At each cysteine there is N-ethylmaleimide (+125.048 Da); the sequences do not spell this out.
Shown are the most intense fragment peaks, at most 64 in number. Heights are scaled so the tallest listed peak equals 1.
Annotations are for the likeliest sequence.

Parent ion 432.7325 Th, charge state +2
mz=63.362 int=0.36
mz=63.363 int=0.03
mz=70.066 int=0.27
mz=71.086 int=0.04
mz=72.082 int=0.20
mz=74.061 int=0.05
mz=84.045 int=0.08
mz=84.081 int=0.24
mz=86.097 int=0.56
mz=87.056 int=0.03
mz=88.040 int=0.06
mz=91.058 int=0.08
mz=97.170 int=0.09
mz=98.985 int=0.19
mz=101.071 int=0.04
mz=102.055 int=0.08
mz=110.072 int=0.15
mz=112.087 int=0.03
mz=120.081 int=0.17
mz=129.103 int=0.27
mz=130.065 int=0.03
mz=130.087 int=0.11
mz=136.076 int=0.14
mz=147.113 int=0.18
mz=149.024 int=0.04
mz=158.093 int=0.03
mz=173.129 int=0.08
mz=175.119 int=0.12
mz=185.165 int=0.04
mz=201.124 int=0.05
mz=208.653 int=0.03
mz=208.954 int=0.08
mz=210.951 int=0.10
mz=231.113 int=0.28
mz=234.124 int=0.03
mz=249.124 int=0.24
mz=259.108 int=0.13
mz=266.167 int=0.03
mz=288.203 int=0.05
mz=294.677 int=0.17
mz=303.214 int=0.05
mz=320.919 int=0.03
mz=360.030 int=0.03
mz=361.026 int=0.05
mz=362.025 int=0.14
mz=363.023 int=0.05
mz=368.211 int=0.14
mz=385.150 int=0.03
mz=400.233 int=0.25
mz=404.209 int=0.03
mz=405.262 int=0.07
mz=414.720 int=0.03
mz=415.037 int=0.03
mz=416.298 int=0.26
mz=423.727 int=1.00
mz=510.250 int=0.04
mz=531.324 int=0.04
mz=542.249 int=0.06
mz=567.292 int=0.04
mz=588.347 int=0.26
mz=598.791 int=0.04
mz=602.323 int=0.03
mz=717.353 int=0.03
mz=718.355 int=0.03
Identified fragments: p-H2O++ at 423.73, immonium L/I at 86.10, y1-H2O at 129.10, y5 at 588.35, y3 at 416.30, immonium K-NH3 at 84.08, a2 at 249.12, y1 at 147.11, y5++ at 294.68, immonium F at 120.08, y6++ at 368.21, b2-H2O at 259.11, y1-NH3 at 130.09, immonium E-H2O at 84.05, a1 at 102.06, immonium D at 88.04, y2 at 303.21, y4 at 531.32, immonium R-NH3 at 112.09, b6 at 718.36, y4++ at 266.17
Plausible peptides: {"EFGDLRK": "near certain, 99%"}
Formula: C38H61N11O12; Monoisotopic mass: 863.4501 Da; Error: +0.4 ppm; Explained intensity: 53%; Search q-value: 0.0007; Source protein: THO complex subunit 2 (tho2, E2QCS8); Taxon: Drosophila melanogaster; Neutral mass: 863.450 Da; Order not shown by the fragments: none

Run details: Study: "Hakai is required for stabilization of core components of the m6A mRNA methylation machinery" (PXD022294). Species of origin: Drosophila melanogaster. Sample conditions: strain: S2R+; material: cells; genotype: control knockdown (lacZ dsRNA). Digestion of the proteins employed trypsin. The instrument in this experiment was Q Exactive Plus; ions were fragmented by HCD.